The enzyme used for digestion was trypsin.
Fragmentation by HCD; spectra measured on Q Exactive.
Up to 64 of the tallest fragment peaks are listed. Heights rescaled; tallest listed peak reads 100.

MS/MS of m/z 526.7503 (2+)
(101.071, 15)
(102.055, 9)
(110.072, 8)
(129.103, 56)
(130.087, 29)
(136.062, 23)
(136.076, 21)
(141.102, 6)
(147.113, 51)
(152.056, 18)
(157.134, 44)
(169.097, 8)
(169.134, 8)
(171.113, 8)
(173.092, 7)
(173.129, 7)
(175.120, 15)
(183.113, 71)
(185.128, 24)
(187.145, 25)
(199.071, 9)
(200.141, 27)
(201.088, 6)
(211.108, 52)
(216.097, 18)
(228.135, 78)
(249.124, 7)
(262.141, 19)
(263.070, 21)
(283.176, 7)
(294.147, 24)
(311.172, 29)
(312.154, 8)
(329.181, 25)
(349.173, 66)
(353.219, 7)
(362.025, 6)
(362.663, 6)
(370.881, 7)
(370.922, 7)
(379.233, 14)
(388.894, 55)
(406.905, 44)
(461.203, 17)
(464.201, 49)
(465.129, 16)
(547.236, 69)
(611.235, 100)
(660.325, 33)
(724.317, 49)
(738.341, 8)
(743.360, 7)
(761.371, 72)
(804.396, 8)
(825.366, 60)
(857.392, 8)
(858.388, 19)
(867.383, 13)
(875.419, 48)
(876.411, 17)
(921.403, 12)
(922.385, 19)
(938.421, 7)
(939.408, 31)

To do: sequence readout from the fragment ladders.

The 2+ precursor ion, m/z 526.7503, has neutral mass 1051.486 Da.

Beginning at water plus a proton (19.018), read the y ions from the C-terminus:
y1 147.113: +128.095 = K
y2 262.141: +115.028 = D
y3 349.173: +87.032 = S
y4 464.201: +115.028 = D
y5 611.235: +147.034 = M(+15.99)
y6 724.317: +113.082 = L/I
y7 825.366: +101.049 = T
y8 939.408: +114.042 = N
From the final y ion to the full peptide (MH+): 113.09 = L/I

For the b series, read from the N-terminus and start from a proton (1.007):
b2 228.135: +227.128 = a gap consistent with A + R, or L/I + N, or Q + V
b3 329.181: +101.046 = T

Record: peptide LNTIM(ox)DSDK, matched; mass 1051.486 Da, calculated. The mass differences alone cannot distinguish L from I.

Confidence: 99%
Fragment ions:
mz,ion
147.113,y1+
262.141,y2+
349.173,y3+
464.201,y4+
611.235,y5+
724.317,y6+
362.663,y6++
825.366,y7+
939.408,y8+
228.135,b2+
329.181,b3+
129.103,y1-H2O+
130.087,y1-NH3+
547.236,y5-CH4SO+
660.325,y6-CH4SO+
761.371,y7-CH4SO+
921.403,y8-H2O+
922.385,y8-NH3+
461.203,y8-H2O++
211.108,b2-NH3+
311.172,b3-H2O+
312.154,b3-NH3+
200.141,a2+
216.097,internal NT
263.070,internal M(ox)D
465.129,internal M(ox)DSD